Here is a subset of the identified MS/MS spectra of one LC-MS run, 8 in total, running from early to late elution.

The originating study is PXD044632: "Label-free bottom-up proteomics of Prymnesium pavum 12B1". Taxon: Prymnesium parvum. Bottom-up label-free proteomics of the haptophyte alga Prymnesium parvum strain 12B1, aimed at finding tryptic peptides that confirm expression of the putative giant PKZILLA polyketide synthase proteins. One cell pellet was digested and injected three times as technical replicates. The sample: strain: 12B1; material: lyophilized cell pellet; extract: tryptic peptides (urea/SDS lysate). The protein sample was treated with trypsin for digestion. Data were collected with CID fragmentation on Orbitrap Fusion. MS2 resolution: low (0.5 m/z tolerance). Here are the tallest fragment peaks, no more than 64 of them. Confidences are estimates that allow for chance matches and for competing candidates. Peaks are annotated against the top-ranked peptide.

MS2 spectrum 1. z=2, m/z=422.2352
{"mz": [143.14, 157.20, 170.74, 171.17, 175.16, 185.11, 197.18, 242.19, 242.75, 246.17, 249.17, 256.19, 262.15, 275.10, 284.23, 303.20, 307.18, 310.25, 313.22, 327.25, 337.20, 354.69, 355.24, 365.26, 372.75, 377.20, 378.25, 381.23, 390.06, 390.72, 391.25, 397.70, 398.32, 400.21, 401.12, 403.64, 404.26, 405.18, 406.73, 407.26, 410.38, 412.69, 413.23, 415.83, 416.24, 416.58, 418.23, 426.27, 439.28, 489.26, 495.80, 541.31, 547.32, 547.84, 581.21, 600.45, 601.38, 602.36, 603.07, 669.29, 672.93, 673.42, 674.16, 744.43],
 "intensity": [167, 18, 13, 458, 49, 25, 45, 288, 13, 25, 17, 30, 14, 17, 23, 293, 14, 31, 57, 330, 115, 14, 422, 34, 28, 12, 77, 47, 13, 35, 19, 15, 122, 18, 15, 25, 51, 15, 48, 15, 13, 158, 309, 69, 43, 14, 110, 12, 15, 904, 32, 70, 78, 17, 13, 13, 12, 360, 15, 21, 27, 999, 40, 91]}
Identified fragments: 143.14: a2; 171.17: b2; 175.16: y1; 242.19: b3; 246.17: y2; 303.20: y3; 337.20: y7 2+ or b4-H2O; 355.24: b4; 372.75: y8 2+; 398.32: a5; 413.23: precursor-H2O 2+; 418.23: y4; 489.26: y5; 541.31: b6; 602.36: y6; 669.29: b8; 673.42: y7; 744.43: y8
Match: VAALADGAR, 0.99
PTMs: none; Elemental formula: C35H62N12O12; Calculated mass: 842.4610 Da; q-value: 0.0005; Residues the ladder does not order: none

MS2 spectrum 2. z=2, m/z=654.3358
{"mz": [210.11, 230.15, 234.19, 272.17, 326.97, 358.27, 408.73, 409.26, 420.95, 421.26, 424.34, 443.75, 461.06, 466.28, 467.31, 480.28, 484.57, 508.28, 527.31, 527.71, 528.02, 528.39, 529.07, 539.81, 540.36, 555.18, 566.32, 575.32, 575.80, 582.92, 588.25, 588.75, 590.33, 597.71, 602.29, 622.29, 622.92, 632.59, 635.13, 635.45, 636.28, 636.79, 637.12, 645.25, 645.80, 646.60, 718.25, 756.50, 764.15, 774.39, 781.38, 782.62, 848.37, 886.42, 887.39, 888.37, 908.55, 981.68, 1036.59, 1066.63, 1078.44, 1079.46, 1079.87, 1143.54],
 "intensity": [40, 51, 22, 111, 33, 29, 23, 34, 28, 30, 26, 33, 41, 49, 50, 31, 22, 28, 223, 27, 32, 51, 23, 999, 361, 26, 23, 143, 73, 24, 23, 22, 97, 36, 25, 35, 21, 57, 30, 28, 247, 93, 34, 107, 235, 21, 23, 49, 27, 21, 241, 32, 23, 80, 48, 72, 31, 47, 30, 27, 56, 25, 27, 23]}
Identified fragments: 230.15: b3; 272.17: y2; 424.34: b5; 527.31: y5; 539.81: y10 2+; 575.32: y11 2+; 636.28: b7-NH3; 645.25: precursor-H2O 2+; 756.50: y7; 781.38: b8; 1036.59: b11
Match: SAAPPQTQPSAPR, 0.99
PTMs: none; Elemental formula: C55H90N18O19; Calculated mass: 1306.6630 Da; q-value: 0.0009; Residues the ladder does not order: S1-A2, T7-Q8, P9-A11, P12-R13

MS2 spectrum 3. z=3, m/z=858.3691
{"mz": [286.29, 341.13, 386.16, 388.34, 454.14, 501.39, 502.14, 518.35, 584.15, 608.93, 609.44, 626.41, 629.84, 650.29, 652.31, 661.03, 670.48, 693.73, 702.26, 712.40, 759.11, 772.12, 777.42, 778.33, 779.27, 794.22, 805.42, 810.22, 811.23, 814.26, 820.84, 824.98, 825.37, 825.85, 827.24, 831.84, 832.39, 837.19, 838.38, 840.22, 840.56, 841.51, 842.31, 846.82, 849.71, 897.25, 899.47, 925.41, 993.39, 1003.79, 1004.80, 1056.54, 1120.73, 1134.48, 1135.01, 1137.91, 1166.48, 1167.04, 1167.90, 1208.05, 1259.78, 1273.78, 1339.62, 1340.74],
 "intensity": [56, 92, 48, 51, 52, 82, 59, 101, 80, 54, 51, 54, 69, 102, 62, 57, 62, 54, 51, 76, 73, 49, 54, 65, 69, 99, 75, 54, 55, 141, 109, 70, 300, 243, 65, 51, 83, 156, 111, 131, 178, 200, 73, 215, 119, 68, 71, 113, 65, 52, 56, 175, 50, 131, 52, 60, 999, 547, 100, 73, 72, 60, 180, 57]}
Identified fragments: 386.16: b4; 518.35: y15 3+; 650.29: y6; 670.48: y13 2+; 820.84: y23 3+; 824.98: b15 2+; 825.85: y16 2+; 838.38: y8; 925.41: y9; 993.39: a9; 1056.54: y10; 1134.48: b22 2+; 1137.91: y21 2+; 1166.48: y22 2+; 1339.62: y13; 1340.74: y13 iso1
Match: IQGSDM[+15.9949]EM[+15.9949]PGRPADMSTSTATAMR, 0.99
PTMs: oxidation on M6 and oxidation on M8; Elemental formula: C100H169N31O40S4; Calculated mass: 2572.1026 Da; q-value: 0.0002; Residues the ladder does not order: D5-M8, G10-R11, P12-D14, T17-S18, T19-A22, M23-R24

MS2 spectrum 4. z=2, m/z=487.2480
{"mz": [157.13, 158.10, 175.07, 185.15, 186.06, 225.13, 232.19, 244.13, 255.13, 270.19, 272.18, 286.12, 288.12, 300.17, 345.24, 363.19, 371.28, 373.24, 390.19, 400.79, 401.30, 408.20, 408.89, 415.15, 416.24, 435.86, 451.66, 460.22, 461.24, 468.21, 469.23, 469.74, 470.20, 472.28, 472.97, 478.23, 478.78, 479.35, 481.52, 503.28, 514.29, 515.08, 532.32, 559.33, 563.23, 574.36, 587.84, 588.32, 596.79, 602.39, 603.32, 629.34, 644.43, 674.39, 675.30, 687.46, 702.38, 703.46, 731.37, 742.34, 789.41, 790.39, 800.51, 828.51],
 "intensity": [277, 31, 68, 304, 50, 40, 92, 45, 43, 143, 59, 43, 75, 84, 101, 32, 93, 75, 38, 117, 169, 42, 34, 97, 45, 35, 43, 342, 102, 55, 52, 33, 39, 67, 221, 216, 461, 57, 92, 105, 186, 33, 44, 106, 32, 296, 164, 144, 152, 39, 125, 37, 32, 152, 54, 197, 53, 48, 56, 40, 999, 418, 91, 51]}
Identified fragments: 157.13: a2 or y1-H2O; 175.07: y1; 185.15: b2; 232.19: y2; 272.18: a3; 300.17: b3; 345.24: y3; 415.15: b4; 460.22: y4; 461.24: y4 iso1; 478.23: precursor-H2O 2+; 514.29: b5; 559.33: y5; 629.34: b6; 674.39: y6; 675.30: y6 iso1; 742.34: b7; 789.41: y7; 790.39: y7 iso1
Match: AIDDVDLGR, 0.99
PTMs: none; Elemental formula: C40H68N12O16; Calculated mass: 972.4876 Da; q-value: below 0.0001; Residues the ladder does not order: A1-I2

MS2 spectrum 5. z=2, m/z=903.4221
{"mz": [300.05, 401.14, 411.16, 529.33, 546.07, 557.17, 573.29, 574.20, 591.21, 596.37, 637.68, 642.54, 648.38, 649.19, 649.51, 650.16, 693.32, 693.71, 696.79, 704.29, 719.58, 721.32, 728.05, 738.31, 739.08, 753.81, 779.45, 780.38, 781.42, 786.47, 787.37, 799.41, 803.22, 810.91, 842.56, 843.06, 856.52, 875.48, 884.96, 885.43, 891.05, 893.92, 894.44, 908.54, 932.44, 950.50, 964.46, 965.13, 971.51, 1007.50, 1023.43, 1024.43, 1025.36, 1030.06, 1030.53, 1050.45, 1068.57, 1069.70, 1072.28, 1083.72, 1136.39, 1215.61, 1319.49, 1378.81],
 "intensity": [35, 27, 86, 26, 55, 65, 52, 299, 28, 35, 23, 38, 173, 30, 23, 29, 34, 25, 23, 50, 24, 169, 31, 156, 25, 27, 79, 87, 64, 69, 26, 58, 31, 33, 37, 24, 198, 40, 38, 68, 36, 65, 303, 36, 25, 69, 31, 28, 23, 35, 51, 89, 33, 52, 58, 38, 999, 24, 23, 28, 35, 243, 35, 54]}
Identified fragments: 411.16: b4-NH3; 574.20: b5-NH3; 591.21: b5; 721.32: b6-NH3; 738.31: b6; 799.41: y7; 810.91: y14 2+; 856.52: y8; 894.44: precursor-H2O 2+; 932.44: b8-H2O; 950.50: b8; 971.51: y9; 1007.50: b9; 1050.45: y10-H2O; 1068.57: y10; 1069.70: y10 iso1; 1215.61: y11; 1378.81: y12
Match: QGNQYFPDGPEGDLLR, 0.99
PTMs: none; Elemental formula: C79H116N22O27; Calculated mass: 1804.8380 Da; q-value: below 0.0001; Residues the ladder does not order: Q1-G2, N3-Q4, P10-R16

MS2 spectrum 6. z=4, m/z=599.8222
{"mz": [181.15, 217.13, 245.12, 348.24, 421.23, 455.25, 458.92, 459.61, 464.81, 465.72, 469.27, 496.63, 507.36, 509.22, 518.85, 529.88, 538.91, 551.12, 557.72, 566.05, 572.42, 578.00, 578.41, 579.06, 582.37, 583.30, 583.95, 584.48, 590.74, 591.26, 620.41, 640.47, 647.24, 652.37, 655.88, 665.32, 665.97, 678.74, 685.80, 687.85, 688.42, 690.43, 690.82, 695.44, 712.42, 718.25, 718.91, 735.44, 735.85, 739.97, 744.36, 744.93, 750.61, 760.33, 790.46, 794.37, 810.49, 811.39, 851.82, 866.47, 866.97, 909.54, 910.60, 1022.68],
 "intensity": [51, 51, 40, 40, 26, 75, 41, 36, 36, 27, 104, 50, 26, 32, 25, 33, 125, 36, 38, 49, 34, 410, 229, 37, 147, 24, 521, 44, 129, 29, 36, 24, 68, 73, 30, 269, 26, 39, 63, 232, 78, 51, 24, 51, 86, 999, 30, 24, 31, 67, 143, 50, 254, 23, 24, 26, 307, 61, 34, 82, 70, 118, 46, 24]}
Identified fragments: 217.13: a2; 245.12: b2; 348.24: y6 2+; 469.27: y4; 578.00: y17 3+; 582.37: y5; 583.30: y5 iso1; 652.37: b13 2+; 665.32: b6; 687.85: b14 2+; 690.43: y13 2+; 695.44: y6; 712.42: y21-H2O 3+ or y21-NH3 3+; 718.25: y21 3+; 739.97: y14 2+; 744.36: b15 2+ or b7-H2O; 750.61: y22 3+; 810.49: y7; 811.39: y7 iso1; 866.47: y17 2+; 909.54: y8; 910.60: y8 iso1; 1022.68: y9
Match: M[+15.9949]PPSVHPGVVTGQALVDLLNHAK, 0.99
PTMs: oxidation on M1; Elemental formula: C106H174N30O31S; Calculated mass: 2395.2682 Da; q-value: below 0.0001; Residues the ladder does not order: P3-H6, P7-V9, T11-Q13, N20-K23

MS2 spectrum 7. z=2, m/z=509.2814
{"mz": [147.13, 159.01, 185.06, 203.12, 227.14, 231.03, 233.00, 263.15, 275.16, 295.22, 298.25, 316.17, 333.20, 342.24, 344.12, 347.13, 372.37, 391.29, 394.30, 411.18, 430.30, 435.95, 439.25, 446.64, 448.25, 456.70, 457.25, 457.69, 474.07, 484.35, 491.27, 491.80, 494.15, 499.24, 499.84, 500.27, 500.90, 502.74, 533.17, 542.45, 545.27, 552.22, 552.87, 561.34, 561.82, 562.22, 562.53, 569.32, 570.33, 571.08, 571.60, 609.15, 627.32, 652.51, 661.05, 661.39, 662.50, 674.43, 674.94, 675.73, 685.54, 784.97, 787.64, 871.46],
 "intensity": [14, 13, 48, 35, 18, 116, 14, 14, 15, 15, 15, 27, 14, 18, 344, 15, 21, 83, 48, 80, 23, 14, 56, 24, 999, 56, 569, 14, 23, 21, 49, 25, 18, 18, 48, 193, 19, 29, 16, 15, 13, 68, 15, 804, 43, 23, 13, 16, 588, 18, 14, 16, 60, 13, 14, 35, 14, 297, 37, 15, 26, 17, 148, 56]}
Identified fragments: 203.12: a2; 231.03: b2; 316.17: a3; 344.12: b3; 391.29: y3; 394.30: y7 2+; 430.30: y4-H2O; 439.25: b4-H2O; 448.25: y4; 457.25: b4; 500.27: precursor-H2O 2+; 552.22: b5-H2O; 561.34: y5; 570.33: b5; 627.32: b6; 674.43: y6; 787.64: y7; 871.46: b8
Match: DDLLLGPFK, 0.99
PTMs: none; Elemental formula: C48H76N10O14; Calculated mass: 1016.5542 Da; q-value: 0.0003; Residues the ladder does not order: P7-F8

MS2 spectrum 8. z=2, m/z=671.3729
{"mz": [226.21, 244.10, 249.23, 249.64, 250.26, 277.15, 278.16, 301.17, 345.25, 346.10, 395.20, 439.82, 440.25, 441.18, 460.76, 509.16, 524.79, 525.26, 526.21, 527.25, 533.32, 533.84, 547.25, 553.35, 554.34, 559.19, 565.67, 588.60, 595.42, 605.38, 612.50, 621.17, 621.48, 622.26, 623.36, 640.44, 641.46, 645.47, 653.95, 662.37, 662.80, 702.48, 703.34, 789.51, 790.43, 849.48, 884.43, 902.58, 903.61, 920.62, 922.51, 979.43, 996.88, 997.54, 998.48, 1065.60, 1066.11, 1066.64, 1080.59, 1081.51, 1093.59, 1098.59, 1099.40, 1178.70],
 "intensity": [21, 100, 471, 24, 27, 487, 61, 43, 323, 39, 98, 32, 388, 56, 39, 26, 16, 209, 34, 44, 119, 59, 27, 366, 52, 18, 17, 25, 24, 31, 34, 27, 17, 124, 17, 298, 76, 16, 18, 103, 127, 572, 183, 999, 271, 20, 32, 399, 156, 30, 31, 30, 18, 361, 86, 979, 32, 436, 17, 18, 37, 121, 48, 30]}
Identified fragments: 226.21: y2-H2O; 244.10: y2; 249.23: a2; 277.15: b2; 345.25: y3; 395.20: y7 2+; 440.25: b3; 441.18: b3 iso1; 525.26: a4; 533.32: y9 2+; 553.35: b4; 554.34: b4 iso1; 605.38: y5; 622.26: b5-H2O; 640.44: b5; 641.46: b5 iso1; 662.37: precursor-H2O 2+; 702.48: y6; 703.34: y6 iso1; 789.51: y7; 790.43: y7 iso1; 884.43: b7; 902.58: y8; 903.61: y8 iso1; 997.54: b8; 998.48: b8 iso1; 1065.60: y9; 1080.59: b9-H2O; 1098.59: b9; 1099.40: b9 iso1; 1178.70: y10
Match: YLYLSPFITPK, 0.99
PTMs: none; Elemental formula: C68H100N12O16; Calculated mass: 1340.7380 Da; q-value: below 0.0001; Residues the ladder does not order: P10-K11